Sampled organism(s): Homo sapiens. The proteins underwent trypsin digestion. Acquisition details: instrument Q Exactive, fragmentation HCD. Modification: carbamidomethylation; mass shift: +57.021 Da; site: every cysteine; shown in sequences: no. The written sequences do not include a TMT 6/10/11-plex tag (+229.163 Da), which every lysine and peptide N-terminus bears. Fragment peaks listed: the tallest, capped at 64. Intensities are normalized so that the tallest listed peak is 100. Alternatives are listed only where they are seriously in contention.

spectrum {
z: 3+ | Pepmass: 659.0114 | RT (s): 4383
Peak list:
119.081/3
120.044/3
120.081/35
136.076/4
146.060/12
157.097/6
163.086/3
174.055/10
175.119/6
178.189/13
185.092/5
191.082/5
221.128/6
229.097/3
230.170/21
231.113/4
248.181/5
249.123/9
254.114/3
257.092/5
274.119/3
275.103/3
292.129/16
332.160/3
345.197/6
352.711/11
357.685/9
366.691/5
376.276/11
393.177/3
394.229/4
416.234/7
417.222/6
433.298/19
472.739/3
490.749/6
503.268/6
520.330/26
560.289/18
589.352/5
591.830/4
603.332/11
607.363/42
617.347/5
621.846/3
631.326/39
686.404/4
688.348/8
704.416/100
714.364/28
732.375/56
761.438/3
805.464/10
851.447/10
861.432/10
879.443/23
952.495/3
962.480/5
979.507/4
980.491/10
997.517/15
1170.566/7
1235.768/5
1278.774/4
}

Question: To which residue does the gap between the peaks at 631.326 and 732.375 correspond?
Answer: The two peaks differ by 101.049; this matches threonine (T), residue mass 101.048.

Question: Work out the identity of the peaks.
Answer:
  120.081 immonium F
  157.097 int PS-CO
  185.092 int PS
  221.128 int TF-CO
  230.170 cleaved tag
  231.113 int TF-H2O
  249.123 int TF
  274.119 int TW(+3.99)-H2O
  292.129 int TW(+3.99)
  345.197 b1
  352.711 y5^2
  376.276 y1
  393.177 int TW(+3.99)T
  394.229 y6-H2O^2
  416.234 b2
  433.298 y2
  503.268 b3
  520.330 y3
  560.289 b4
  589.352 y4-H2O
  603.332 a5
  607.363 y4
  631.326 b5
  686.404 y5-H2O
  704.416 y5
  714.364 b6-H2O
  732.375 b6
  805.464 y6
  851.447 a7
  861.432 b7-H2O
  879.443 b7
  952.495 a8
  962.480 b8-H2O
  980.491 b8
  1170.566 b9

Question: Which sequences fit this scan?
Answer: DASGATFTW(+3.99)TPSSGK, strong

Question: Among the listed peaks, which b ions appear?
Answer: b1, b2, b3, b4, b5, b6, b7, b8 and b9.

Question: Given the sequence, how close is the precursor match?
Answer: Calculated m/z 659.0106 implies an error of +1.2 ppm.

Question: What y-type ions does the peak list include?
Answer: y1, y2, y3, y4, y5 and y6.

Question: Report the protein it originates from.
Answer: Immunoglobulin alpha-2 heavy chain (P0DOX2), residues 256 to 270; the same sequence is also encoded elsewhere (other genes: 1).